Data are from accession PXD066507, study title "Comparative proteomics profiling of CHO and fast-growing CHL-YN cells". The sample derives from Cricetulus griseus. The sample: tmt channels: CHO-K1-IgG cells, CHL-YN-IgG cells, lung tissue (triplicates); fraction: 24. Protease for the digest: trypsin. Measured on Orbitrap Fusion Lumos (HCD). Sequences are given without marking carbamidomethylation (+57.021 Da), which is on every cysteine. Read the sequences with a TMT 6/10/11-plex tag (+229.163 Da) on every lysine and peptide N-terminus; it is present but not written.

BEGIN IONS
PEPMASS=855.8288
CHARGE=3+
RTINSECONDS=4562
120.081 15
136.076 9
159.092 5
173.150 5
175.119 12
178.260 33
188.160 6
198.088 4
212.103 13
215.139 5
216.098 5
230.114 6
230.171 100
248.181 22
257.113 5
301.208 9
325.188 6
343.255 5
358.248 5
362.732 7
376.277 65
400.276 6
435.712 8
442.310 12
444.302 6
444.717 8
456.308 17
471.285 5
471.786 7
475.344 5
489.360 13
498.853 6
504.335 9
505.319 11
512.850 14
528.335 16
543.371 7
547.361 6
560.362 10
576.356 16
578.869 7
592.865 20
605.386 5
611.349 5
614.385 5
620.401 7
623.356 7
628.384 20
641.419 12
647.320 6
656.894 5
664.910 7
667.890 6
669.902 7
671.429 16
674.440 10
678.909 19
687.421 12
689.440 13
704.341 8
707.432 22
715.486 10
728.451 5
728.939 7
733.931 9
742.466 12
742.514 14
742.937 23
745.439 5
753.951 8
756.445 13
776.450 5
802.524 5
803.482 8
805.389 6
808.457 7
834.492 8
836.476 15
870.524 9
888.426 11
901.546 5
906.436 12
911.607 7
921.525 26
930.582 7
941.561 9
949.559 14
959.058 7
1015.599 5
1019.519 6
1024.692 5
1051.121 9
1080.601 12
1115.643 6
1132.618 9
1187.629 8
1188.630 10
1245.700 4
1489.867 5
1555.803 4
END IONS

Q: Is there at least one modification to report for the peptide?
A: None.

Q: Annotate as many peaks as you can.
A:
ion	m/z
whole tag	230.171
y1	376.277
b6	921.525
b4	671.429
Imm-F	120.081
y4	674.440
Imm-Y	136.076
b8	1132.618
y2	504.335
b5	834.492
y5	803.482
b3	543.371
b2	444.302
b9	1245.700

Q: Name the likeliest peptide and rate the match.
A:
1. TIVQYSPNLIFSGIEGIQK, 99%
Probable second peptide in the scan: AGKPVICATQMLESMIK, charge 3, m/z 855.49; its peaks: y2 489.360, y3 620.401, y4 707.432, b3 715.486, y5 836.476, b5 911.607, y6 949.559, b6 1024.692, y7 1080.601